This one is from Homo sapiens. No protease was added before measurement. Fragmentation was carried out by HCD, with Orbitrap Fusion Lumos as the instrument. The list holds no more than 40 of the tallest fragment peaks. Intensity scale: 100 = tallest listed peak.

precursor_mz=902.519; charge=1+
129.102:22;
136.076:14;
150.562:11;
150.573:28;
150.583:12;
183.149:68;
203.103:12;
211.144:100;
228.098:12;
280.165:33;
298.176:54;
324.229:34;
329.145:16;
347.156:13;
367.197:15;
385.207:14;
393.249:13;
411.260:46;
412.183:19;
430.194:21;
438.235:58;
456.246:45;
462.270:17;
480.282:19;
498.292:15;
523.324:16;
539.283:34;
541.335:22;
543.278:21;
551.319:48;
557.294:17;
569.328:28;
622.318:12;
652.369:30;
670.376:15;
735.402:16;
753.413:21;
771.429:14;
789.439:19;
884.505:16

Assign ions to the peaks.
183.15,a2+
203.10,TT internal
211.14,b2+
280.17,PIS-H2O internal
298.18,PIS internal
324.23,b3+
347.16,SSAT internal
385.21,PISS internal
393.25,b4-H2O+
411.26,b4+
456.25,PISSA internal
480.28,b5-H2O+
498.29,b5+
541.34,a6+
551.32,b6-H2O+
557.29,PISSAT internal
569.33,b6+
652.37,b7-H2O+
670.38,b7+
753.41,b8-H2O+
771.43,b8+
789.44,y8+
884.51,p-H2O+

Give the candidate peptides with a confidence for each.
LPISSATTI (very strong, 99%)